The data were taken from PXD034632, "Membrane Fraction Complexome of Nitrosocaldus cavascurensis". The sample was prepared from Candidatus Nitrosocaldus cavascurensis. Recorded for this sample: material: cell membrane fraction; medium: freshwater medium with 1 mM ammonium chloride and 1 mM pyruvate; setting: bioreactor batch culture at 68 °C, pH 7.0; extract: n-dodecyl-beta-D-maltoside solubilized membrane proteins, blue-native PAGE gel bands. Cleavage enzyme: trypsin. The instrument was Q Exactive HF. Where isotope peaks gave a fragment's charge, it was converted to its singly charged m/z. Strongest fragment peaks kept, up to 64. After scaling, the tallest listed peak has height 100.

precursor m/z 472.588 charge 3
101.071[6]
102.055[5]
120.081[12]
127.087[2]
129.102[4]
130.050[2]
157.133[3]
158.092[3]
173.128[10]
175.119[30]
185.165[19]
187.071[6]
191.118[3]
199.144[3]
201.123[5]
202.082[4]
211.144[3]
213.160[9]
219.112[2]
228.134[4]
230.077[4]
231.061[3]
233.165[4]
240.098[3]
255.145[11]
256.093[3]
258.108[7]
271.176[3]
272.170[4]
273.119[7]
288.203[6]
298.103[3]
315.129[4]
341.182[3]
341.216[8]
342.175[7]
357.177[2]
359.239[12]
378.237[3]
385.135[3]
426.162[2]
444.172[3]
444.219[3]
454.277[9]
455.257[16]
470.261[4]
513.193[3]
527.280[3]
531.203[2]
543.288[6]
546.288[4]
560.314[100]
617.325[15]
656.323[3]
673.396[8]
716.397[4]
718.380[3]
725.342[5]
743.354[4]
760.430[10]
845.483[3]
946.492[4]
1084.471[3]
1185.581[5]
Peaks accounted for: y1 = 175.119, y2 = 288.203, y3 = 359.239, y5 = 560.314, y6 = 673.396, y7 = 760.430, y9 = 946.492, b2 = 213.160, b3 = 341.216, b4 = 470.261, b5 = 527.280, b6 = 656.323, b7 = 743.354, y1-NH3 = 158.092, y2-NH3 = 271.176, y5-NH3 = 543.288, y11-H2O = 1185.581, b7-H2O = 725.342, a2 = 185.165, internal-SI-CO = 173.128, internal-EG = 187.071, internal-SI = 201.123, internal-SN = 202.082, internal-VQ = 228.134, internal-QE-H2O = 240.098, internal-QE = 258.108, internal-SNA = 273.119, internal-QEG = 315.129, internal-VQE = 357.177, internal-QEGE = 444.172, immonium Q = 101.071, immonium E = 102.055
Assignment: IVQEGESISNAIR
P(correct): 99%
Modifications: none; Formula: C59H102N18O22; Calculated mass: 1414.7416 Da; Bond coverage: 10 of 12; Precursor neutral mass: 1414.742 Da